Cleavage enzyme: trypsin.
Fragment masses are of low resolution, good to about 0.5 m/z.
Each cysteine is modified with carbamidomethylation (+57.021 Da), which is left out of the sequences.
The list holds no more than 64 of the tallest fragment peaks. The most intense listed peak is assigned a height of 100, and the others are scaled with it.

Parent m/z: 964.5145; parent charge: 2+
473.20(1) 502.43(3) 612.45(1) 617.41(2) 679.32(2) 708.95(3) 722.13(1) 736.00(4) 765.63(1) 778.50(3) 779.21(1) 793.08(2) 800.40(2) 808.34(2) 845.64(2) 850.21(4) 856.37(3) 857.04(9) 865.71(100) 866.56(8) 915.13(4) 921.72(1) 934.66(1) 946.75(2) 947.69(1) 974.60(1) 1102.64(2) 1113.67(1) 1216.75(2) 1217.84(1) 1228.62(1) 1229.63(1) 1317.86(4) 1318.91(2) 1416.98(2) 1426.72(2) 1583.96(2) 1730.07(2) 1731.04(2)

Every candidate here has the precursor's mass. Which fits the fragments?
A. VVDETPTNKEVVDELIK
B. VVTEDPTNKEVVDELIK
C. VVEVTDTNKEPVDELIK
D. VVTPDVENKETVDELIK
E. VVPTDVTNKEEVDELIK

Option E. Matched b and y fragment ions: 11 for A, 10 for B, 7 for C, 11 for D and 14 for E.

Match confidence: 0.99
Labelled peaks: y4 502.43, y5 617.41, y12++ 708.95, b14++ 778.50, y15++ 865.71, y16++ 915.13, y10 1216.75, y10 isotope 1217.84, y11 1317.86, y11 isotope 1318.91